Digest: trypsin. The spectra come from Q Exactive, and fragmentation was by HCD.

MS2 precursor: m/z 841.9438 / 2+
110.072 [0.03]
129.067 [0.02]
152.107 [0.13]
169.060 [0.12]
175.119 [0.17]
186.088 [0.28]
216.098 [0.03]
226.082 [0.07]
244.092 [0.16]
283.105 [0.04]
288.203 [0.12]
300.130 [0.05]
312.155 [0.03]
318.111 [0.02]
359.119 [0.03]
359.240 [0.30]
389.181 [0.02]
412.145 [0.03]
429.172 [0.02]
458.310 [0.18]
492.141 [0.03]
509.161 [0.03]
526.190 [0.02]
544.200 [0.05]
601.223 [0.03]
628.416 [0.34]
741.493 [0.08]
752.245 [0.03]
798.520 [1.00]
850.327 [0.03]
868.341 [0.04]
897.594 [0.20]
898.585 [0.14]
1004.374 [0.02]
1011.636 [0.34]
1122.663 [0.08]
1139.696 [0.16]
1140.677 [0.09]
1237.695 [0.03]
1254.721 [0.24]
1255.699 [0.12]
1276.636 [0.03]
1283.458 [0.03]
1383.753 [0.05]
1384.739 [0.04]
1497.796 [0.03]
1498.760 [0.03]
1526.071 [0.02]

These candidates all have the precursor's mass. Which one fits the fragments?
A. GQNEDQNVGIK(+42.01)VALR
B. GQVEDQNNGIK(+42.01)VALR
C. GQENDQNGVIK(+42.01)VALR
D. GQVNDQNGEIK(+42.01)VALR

A. Matched b and y ions by option: 17 for A, 9 for B, 14 for C and 8 for D.

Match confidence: probable, 90%
Fragment assignments: 169.060 -> b2-NH3, 175.119 -> y1, 186.088 -> b2, 216.098 -> NE-CO internal, 226.082 -> NE-H2O internal, 244.092 -> NE internal, 283.105 -> b3-NH3, 288.203 -> y2, 300.130 -> b3, 359.119 -> NED internal, 359.240 -> y3, 412.145 -> b4-NH3, 429.172 -> b4, 458.310 -> y4, 526.190 -> b5-H2O, 544.200 -> b5, 628.416 -> y5, 741.493 -> y6, 798.520 -> y7, 868.341 -> b8-NH3, 897.594 -> y8, 1011.636 -> y9, 1122.663 -> y10-NH3, 1139.696 -> y10, 1237.695 -> y11-NH3, 1254.721 -> y11, 1383.753 -> y12, 1497.796 -> y13